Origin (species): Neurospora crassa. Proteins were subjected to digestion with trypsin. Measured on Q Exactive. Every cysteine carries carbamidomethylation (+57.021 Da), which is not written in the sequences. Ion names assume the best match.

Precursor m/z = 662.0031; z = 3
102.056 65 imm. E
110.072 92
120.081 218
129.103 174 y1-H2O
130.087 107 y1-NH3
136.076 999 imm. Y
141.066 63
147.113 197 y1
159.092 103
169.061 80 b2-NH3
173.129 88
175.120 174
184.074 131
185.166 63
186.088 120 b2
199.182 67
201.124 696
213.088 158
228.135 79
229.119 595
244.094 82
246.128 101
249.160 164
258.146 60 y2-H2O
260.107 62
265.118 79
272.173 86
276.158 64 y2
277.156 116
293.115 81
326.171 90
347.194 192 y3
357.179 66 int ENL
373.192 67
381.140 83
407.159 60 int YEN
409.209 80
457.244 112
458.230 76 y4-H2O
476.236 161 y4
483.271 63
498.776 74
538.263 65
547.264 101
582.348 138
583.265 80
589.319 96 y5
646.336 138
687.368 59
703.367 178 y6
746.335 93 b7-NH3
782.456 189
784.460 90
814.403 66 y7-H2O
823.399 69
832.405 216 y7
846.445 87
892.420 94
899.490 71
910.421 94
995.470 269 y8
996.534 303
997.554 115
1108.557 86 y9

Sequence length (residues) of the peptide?
The peptide has 17 residues.

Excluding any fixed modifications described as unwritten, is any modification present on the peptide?
None to report.

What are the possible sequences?
ANETALYLLYENLEAEK
Match probability: 0.99

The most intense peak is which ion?
The peak at m/z 136.076 is assigned to imm. Y, which represents the immonium ion of tyrosine.

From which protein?
KH domain RNA-binding protein (NCU06251, U9W326), residues 343 to 359.